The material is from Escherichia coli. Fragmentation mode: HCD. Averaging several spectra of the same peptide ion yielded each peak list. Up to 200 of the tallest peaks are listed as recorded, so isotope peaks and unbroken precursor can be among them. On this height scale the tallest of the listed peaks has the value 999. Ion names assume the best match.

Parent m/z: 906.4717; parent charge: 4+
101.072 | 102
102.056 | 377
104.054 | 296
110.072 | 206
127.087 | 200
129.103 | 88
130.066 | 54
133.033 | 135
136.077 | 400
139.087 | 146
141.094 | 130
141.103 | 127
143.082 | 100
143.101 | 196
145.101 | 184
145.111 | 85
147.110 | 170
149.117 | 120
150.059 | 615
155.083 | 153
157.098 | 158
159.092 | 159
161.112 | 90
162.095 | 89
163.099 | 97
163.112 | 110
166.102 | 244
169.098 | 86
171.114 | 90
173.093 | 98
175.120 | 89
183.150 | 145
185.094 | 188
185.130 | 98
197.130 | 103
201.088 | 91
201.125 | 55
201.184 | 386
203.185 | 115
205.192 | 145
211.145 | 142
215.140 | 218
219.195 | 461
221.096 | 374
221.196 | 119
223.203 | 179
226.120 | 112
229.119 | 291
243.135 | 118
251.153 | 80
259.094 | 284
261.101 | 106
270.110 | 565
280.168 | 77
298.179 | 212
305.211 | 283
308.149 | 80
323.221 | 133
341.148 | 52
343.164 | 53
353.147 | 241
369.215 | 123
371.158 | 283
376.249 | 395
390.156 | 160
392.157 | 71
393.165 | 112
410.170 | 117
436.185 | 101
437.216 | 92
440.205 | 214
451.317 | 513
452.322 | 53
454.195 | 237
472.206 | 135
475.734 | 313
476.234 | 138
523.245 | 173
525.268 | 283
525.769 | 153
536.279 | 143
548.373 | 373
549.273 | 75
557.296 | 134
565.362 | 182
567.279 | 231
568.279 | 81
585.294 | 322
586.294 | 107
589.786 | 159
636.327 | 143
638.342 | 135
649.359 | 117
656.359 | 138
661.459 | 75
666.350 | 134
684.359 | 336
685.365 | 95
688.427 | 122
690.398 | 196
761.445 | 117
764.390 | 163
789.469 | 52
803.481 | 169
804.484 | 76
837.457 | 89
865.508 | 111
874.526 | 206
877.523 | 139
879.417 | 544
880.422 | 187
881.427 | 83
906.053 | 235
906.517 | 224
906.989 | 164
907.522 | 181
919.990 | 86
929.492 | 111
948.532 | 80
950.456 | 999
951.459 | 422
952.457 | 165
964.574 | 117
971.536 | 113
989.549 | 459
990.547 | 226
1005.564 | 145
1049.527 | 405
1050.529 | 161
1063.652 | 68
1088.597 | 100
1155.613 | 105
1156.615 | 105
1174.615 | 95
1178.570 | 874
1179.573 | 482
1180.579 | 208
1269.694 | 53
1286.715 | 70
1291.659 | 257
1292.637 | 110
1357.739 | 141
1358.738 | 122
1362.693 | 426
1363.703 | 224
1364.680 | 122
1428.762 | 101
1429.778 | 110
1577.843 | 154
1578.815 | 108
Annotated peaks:
Imm-E 102.056
Imm-M 104.054
Imm-H 110.072
y1 150.059
y2 221.096
int. APG 226.120
int. PGD 270.110
int. VPT-H2O 280.168
int. VPT 298.179
cleaved tag 305.211
int. APGD 341.148
int. PTGL 369.215
int. PGDT 371.158
b1 376.249
int. HIAD 437.216
int. PGDTT 472.206
b2 536.279
int. PGDTTL 585.294
int. PGDTTL isotope 586.294
b3 649.359
b4 764.390
b5 879.417
b5 isotope 880.422
b5 2nd isotope 881.427
b6 950.456
b6 isotope 951.459
b6 2nd isotope 952.457
b7 1049.527
b7 isotope 1050.529
b8 1178.570
b8 isotope 1179.573
b8 2nd isotope 1180.579
b9 1291.659
b10 1362.693
b10 isotope 1363.703
y16 1577.843
Top hit: [iTRAQ8plex]-AC[Carbamidomethyl]LN[Deamidated]DAVELAPGDTTLVPTGLAIHIADPSLAAM
How sure: high
PTMs: an iTRAQ 8-plex tag on the N-terminus, carbamidomethylation on C2 and deamidation on N4
Chemical formula: C151[13C]7H260N39[15N]O52S2
Monoisotopic mass: 3621.8577 Da
Intensity explained: 38%
Source protein: Deoxyuridine 5'-triphosphate nucleotidohydrolase (dut, P06968)
Order not shown by the fragments: P11-V17, P18-A31